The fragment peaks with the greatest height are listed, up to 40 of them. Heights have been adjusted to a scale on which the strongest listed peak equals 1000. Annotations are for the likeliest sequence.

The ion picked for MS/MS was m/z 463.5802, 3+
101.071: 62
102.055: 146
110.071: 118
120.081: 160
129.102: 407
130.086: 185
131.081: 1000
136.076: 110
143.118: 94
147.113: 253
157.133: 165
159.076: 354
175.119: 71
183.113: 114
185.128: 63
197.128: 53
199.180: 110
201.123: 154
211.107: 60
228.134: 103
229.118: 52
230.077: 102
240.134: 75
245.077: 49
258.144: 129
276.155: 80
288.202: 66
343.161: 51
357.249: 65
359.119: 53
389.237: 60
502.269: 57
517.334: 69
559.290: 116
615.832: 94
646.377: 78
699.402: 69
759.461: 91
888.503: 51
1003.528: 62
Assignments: immonium E = 102.055, y1-H2O = 129.102, y1-NH3 = 130.086, a2 = 131.081, y1 = 147.113, int. AL-CO = 157.133, b2 = 159.076, int. AL = 185.128, int. LN = 228.134, int. ND = 230.077, int. DE = 245.077, y2-H2O = 258.144, y2 = 276.155, int. LND = 343.161, int. NDE = 359.119, y3 = 389.237, y8^2+ = 502.269, y4 = 517.334, y9^2+ = 559.290, y10^2+ = 615.832, y5 = 646.377, y6 = 759.461, y7 = 888.503, y8 = 1003.528
Potential peptides:
- SALNDELEKIEK (prob. 0.99)
Elemental formula: C59H101N15O23
Calculated monoisotopic mass: 1387.7195 Da
Share of listed intensity explained: 73%
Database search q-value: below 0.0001
Protein: PrkA serine protein kinase (prkA, B6EIM3)
Residues: 531-542
Order taken from the database: S1-A2

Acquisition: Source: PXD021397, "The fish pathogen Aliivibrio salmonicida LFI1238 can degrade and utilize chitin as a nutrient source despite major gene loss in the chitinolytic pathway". The sample analysed here came from Aliivibrio salmonicida LFI1238. The sample: strain: LFI1238; medium: minimal medium with 1% beta-chitin as sole carbon source; time: mid-exponential phase. The proteins had been digested by trypsin. Fragment spectra were generated by HCD and measured on Q Exactive.